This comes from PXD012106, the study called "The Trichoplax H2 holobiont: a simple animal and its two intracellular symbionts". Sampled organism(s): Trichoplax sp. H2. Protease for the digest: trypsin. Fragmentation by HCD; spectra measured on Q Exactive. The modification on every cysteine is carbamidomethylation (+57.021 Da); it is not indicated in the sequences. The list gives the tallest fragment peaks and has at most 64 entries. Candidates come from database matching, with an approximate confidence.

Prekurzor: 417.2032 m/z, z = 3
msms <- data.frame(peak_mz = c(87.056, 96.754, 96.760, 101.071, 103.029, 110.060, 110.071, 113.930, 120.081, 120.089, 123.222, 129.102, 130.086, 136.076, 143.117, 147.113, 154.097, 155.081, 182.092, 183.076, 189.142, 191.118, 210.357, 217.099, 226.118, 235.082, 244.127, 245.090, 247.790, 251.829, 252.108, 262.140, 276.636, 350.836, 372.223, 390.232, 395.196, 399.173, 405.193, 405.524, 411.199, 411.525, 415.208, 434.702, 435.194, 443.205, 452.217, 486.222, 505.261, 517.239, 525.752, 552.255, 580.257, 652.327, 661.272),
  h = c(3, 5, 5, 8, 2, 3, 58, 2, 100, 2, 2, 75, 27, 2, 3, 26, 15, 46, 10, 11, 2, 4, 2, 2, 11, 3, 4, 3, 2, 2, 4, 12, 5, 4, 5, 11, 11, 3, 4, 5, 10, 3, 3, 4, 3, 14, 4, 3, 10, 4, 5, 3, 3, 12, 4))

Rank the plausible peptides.
QAFNHFDKDK - 99%

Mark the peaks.
87.056 (imm N) | 101.071 (a1) | 110.071 (imm H) | 120.081 (imm F) | 129.102 (y1-H2O) | 130.086 (y1-NH3) | 147.113 (y1) | 182.092 (b2-H2O) | 183.076 (b2-NH3) | 244.127 (y2-H2O) | 252.108 (internal NH) | 262.140 (y2) | 350.836 (y8^3+) | 372.223 (y3-H2O) | 390.232 (y3) | 395.196 (y6^2+) | 399.173 (internal FNH) | 411.199 (precursor-H2O^3+) | 411.525 (precursor-NH3^3+) | 443.205 (b4-H2O) | 452.217 (y7^2+) | 486.222 (b8-NH3^2+) | 505.261 (y4) | 517.239 (y8-NH3^2+) | 525.752 (y8^2+) | 580.257 (b5-H2O) | 652.327 (y5)